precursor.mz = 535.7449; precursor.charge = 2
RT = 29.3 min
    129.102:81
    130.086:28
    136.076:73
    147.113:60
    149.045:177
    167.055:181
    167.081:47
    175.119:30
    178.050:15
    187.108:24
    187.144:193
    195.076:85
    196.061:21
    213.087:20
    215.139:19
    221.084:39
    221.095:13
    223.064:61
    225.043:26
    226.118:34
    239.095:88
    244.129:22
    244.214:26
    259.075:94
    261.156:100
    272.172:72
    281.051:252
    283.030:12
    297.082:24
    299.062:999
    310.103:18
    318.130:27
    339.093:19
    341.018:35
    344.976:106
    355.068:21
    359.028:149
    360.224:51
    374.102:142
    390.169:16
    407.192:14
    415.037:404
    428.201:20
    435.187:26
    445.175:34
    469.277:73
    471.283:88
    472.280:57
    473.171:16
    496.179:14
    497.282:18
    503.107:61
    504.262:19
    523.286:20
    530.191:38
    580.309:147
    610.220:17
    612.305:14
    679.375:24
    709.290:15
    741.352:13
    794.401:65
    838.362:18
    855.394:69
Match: EM[Oxidation]DVGYVNK 99%
Explained intensity: 21%; Backbone bonds with an ion: 7 of 8; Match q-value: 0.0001; Source protein: Phosphoribulokinase /uridine kinase family protein (EHI_087540, C4LXT6); Residues: 233-241; Taxon: Entamoeba histolytica; Observed mass: 1069.475 Da; Order taken from the database: E1-M2
Fragment annotation:
147.113  y1
261.156  y2
360.224  y3
523.286  y4
580.309  y5
679.375  y6
794.401  y7
129.102  y1-H2O
130.086  y1-NH3
244.129  y2-NH3
213.087  b2-CH4SO
259.075  b2-H2O
374.102  b3-H2O
473.171  b4-H2O
530.191  b5-H2O
136.076  immonium Y

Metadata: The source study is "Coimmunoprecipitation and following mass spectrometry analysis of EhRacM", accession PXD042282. organism=Entamoeba histolytica HM-1:IMSS. Enzyme: trypsin. Instrument for these spectra: Orbitrap Fusion Lumos.